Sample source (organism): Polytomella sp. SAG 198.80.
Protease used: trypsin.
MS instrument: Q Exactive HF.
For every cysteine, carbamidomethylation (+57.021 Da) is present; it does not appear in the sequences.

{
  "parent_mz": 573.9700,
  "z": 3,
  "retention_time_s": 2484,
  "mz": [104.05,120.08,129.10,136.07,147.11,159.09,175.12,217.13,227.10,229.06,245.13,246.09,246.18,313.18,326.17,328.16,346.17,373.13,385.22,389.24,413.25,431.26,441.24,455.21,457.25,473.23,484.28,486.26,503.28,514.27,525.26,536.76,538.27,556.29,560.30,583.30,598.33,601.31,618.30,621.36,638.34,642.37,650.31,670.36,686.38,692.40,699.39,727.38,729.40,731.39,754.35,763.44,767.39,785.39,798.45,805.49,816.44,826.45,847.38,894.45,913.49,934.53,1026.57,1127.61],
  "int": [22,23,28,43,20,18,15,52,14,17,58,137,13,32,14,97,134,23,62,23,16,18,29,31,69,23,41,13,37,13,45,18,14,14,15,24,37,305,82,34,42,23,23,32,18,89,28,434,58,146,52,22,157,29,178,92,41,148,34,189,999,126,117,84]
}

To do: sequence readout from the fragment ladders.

The precursor has m/z 573.9700 and charge 3+, which gives a neutral mass of 1718.888 Da.

y ions: C-terminus first, starting mass water plus a proton (19.018):
y1 147.11: +128.09 = K
y2 246.18: +99.07 = V
y4 503.28: +257.10 = perhaps A + W, or C(+57.02) + P, or E + Q (order unknown)
y5 618.30: +115.02 = D
y6 731.39: +113.09 = L/I
y7 894.45: +163.06 = Y
Remaining mass between the last y ion and MH+: 825.45 = an unresolved gap

Stepping through the b ions from the N-terminus, beginning from a proton (1.007):
b? 385.22: +384.21 = an unresolved gap
b? 484.28: +99.06 = V
b? 670.36: +186.08 = W
b? 727.38: +57.02 = G
b? 826.45: +99.07 = V

Putting the steps together: <gap 384.21>VWGVYLD<gap 257.10>VK. This is not a full sequence. L is written for L/I.

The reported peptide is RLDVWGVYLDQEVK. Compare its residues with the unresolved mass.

384.21 = RLD (calculated 384.212)
257.10 = QE (calculated 257.101)
Total: 1718.899 Da calculated, 1718.888 Da from the precursor.

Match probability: 99%
Annotated peaks: 147.11 is y1; 246.18 is y2; 503.28 is y4; 618.30 is y5; 731.39 is y6; 894.45 is y7; 385.22 is b3; 484.28 is b4; 670.36 is b5; 727.38 is b6; 826.45 is b7; 129.10 is y1-H2O; 486.26 is b8-H2O++; 642.37 is a5; 699.39 is a6; 798.45 is a7; 373.13 is internal DQE; 136.07 is imm(Y); 159.09 is imm(W)